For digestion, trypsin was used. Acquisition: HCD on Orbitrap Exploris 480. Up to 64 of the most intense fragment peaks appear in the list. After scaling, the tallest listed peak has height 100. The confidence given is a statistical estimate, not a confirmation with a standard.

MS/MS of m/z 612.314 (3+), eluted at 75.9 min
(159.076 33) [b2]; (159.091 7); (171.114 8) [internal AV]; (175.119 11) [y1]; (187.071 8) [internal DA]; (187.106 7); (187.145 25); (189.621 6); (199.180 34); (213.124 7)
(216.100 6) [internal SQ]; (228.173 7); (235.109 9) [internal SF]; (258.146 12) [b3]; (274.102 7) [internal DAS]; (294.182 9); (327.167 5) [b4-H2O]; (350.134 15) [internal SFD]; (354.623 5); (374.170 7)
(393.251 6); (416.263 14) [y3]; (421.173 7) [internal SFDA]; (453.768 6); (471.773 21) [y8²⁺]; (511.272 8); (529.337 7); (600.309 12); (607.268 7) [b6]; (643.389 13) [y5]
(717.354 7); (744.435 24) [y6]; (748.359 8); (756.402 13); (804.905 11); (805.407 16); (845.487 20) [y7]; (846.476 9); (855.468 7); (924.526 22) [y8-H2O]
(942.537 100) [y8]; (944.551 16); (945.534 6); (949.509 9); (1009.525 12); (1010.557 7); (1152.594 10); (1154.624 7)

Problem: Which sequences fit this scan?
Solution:
1) SAVSFDASQPTTNIQIR (99%)